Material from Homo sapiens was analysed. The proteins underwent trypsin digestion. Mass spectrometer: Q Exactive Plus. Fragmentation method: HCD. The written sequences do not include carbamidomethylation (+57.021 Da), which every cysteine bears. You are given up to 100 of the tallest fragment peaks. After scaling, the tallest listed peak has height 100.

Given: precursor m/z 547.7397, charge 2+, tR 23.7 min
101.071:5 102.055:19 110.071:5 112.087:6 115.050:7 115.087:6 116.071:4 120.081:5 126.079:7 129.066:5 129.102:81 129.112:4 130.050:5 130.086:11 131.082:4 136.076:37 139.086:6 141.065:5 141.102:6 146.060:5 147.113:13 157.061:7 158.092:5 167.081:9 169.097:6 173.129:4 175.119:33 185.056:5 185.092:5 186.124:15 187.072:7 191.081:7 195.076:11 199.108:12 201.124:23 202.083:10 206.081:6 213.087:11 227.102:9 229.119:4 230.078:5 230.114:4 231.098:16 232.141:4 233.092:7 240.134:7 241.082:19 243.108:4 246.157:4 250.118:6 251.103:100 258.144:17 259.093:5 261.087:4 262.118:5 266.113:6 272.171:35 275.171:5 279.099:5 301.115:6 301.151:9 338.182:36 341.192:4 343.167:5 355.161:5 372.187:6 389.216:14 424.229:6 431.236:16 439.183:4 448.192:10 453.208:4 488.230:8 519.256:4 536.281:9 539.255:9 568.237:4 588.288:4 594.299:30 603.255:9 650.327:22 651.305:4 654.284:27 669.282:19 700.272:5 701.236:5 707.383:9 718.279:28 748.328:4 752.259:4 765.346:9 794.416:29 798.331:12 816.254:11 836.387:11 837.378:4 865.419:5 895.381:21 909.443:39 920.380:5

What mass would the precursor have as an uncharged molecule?
1093.465 Da = 2 × (m/z − 1.00728).

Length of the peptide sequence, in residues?
9 residues long.

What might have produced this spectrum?
EEADNFNQK
P(correct): 99%
Not ruled out: none in contention

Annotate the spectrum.
101.07	immonium Q
102.06	a1+
120.08	immonium F
129.10	y1-H2O+
130.09	y1-NH3+
147.11	y1+
231.10	a2+
241.08	b2-H2O+
258.14	y2-NH3+
259.09	b2+
275.17	y2+
372.19	y3-NH3+
389.22	y3+
519.26	y4-NH3+
536.28	y4+
650.33	y5+
748.33	y6-NH3+
765.35	y6+
836.39	y7+
Another precursor seems to contribute: GKDSLYAQGR/2 at m/z 547.78, with y1+ 175.12, b2+ 186.12, y2+ 232.14, b3+ 301.15, y4+ 431.24, y5+ 594.30, y6+ 707.38, y7+ 794.42, y8+ 909.44